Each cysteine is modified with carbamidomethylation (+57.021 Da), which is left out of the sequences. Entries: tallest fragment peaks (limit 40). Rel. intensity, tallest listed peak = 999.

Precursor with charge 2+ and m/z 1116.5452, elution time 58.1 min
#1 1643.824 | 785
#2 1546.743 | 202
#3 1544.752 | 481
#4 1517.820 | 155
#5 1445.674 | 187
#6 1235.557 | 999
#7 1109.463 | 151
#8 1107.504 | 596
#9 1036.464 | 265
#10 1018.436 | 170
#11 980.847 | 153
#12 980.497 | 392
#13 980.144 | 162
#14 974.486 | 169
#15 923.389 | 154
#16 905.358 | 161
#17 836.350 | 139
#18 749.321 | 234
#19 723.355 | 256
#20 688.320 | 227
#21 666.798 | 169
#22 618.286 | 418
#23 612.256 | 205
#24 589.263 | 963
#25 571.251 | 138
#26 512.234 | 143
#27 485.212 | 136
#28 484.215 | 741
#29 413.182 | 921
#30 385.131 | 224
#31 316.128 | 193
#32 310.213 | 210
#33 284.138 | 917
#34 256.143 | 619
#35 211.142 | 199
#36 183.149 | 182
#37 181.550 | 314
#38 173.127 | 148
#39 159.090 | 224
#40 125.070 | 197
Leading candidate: SCHVQHSSLAQPLVVPWEAS, firm
Modifications: only the fixed ones; Calculated mass: 2231.0793 Da; Matched intensity: 74%; Cleavages seen: 12 of 19; Organism: Homo sapiens; Observed mass: 2231.076 Da
Fragment ions:
* 159.090 = immonium W
* 256.143 = int. PW-28
* 284.138 = int. PW
* 310.213 = int. PLV
* 316.128 = int. WE
* 385.131 = b3
* 413.182 = int. PWE
* 571.251 = y5-18
* 589.263 = y5
* 612.256 = b5
* 618.286 = b11^2
* 666.798 = b12^2
* 688.320 = y6
* 723.355 = b13^2
* 749.321 = b6
* 836.350 = b7
* 905.358 = b8-18
* 923.389 = b8
* 1018.436 = b9-18
* 1036.464 = b9
* 1107.504 = b10
* 1235.557 = b11
* 1445.674 = b13
* 1544.752 = b14
* 1643.824 = b15

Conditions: This sample is of Homo sapiens origin. Conditions of this sample: material: tear fluid; extract: endogenous peptides (10 kDa filtrate). Digestion protocol: none (no protease). Data were collected with HCD fragmentation on Orbitrap Eclipse.